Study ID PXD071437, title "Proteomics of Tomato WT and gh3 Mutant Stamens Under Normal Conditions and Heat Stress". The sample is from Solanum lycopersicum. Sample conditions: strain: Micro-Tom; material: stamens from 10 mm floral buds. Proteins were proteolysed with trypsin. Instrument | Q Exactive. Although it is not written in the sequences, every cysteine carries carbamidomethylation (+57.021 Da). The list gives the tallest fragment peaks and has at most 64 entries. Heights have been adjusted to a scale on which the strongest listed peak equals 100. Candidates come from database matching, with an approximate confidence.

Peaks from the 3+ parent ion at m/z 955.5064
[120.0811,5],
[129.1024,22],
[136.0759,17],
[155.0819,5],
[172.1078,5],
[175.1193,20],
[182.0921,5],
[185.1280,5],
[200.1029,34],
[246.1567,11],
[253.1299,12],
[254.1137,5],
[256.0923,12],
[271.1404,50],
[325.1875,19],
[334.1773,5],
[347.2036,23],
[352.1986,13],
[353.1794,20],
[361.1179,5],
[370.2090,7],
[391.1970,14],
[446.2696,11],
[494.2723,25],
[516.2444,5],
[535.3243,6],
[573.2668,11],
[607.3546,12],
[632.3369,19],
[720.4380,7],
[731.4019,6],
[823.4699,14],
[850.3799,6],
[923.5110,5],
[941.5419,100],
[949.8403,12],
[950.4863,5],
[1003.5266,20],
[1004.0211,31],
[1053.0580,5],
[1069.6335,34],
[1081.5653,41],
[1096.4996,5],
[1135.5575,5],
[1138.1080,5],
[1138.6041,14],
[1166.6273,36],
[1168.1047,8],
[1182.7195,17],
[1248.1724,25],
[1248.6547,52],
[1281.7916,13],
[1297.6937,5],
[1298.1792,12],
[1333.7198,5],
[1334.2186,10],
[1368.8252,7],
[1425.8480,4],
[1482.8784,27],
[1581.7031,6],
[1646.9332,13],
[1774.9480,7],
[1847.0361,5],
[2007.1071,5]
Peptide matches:
#1 QAAVYGLGVCAEYGGSVIKPLVGEALSR - 0.99
PTMs: only the fixed ones | Precursor mass error: +2.5 ppm | Intensity explained: 70% | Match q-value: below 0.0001 | Source protein: TOG domain-containing protein (LOC101262450, A0A3Q7ED56) | Position in protein: 936-963 | Protein's organism: Solanum lycopersicum
Assigned peaks: 175.1193 is y(1) | 446.2696 is y(4) | 632.3369 is y(6) | 731.4019 is y(7) | 941.5419 is y(9) | 1069.6335 is y(10) | 535.3243 is y(10)++ | 1182.7195 is y(11) | 1281.7916 is y(12) | 1368.8252 is y(13) | 1425.8480 is y(14) | 1482.8784 is y(15) | 823.4699 is y(16)++ | 1774.9480 is y(17) | 923.5110 is y(18)++ | 1003.5266 is y(19)++ | 1053.0580 is y(20)++ | 1081.5653 is y(21)++ | 1138.1080 is y(22)++ | 1166.6273 is y(23)++ | 1248.1724 is y(24)++ | 1297.6937 is y(25)++ | 200.1029 is b(2) | 271.1404 is b(3) | 370.2090 is b(4) | 182.0921 is b(2)-H2O | 253.1299 is b(3)-H2O | 254.1137 is b(3)-NH3 | 352.1986 is b(4)-H2O | 353.1794 is b(4)-NH3 | 516.2444 is b(5)-NH3 | 573.2668 is b(6)-NH3 | 172.1078 is a(2) | 949.8403 is p-NH3+++ | 185.1280 is int AL | 334.1773 is int AVY | 361.1179 is int CAE | 391.1970 is int AVYG | 136.0759 is immonium Y | 1004.0211 is y(19)++ 13C